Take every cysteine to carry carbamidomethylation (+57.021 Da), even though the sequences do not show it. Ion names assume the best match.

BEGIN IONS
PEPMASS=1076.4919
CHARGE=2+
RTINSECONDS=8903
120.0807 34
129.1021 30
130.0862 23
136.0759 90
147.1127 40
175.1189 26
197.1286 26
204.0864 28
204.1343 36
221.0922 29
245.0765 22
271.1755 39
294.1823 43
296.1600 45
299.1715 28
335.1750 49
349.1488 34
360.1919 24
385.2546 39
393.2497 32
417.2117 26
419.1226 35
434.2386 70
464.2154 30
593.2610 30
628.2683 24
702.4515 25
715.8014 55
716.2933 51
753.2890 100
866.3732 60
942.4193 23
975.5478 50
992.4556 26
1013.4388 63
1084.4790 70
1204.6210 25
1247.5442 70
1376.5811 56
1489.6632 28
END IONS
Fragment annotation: 147.1127 = y1+ +K, 204.1343 = y2+ +G, 335.1750 = y3+ +M, 464.2154 = y4+ +E, 593.2610 = y5+ +E, 753.2890 = y6+ +C, 866.3732 = y7+ +I, 1013.4388 = y8+ +F, 1084.4790 = y9+ +A, 1247.5442 = y10+ +Y, 1376.5811 = y11+ +E, 1489.6632 = y12+ +L, 221.0922 = b2+ +YG, 349.1488 = b4+ +AG, 129.1021 = y1-H2O+, 130.0862 = y1-NH3+, 299.1715 = internal GAGL, 419.1226 = internal CEE, 120.0807 = imm(F), 136.0759 = imm(Y)
Candidate peptides:
* YGAGLSNLEYAFICEEMGK (confident)
PTMs: only the fixed ones; Mass error: +1.8 ppm; Source protein: Acyl-CoA dehydrogenase (DPMN_187919, A0A9D4DPW6)

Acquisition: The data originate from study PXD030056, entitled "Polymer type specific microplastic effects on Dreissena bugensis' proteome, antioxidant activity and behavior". The biological material was derived from Dreissena rostriformis bugensis. Recorded for this sample: material: digestive gland. Protease used: trypsin. The mass spectrometer used for acquisition was Q Exactive HF-X.